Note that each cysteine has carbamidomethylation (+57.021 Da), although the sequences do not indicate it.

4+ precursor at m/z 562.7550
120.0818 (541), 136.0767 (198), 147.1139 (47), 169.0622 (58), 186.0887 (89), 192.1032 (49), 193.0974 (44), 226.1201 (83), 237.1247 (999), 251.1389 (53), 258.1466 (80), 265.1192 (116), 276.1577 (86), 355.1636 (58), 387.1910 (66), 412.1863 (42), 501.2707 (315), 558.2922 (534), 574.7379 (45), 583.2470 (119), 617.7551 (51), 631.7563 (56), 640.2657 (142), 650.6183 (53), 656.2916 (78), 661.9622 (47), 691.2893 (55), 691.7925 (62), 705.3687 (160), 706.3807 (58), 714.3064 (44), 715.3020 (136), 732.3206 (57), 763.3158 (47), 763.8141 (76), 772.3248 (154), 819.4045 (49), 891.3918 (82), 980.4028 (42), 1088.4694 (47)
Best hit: TYGQNGHTHFGNDNFGPQEK (0.90)
Modified residues: none
Chemical formula: C97H134N30O33
Precursor mass error: +8.0 ppm
Bond coverage: 7 of 19
Neutral mass: 2246.991 Da
Matched peaks:
a2 237.12
imm. F 120.08
y5 558.29
y4 501.27
imm. Y 136.08
y6 705.37
b14^2 772.32
b13^2 715.30
b16^3 583.25
b2 265.12
GQ internal 186.09
y2 276.16
PQ internal 226.12
y16-NH3^2 891.39
y2-H2O 258.15
b14-NH3^2 763.81
y3-NH3 387.19
PQE internal 355.16
y4^2 251.14
y7 819.40
y1 147.11
b14-H2O^2 763.32
y18^3 661.96
y10-NH3 1088.47
GPQE internal 412.19

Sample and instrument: Sample source (organism): Homo sapiens. The protease here was trypsin. Precursor fragmentation: HCD.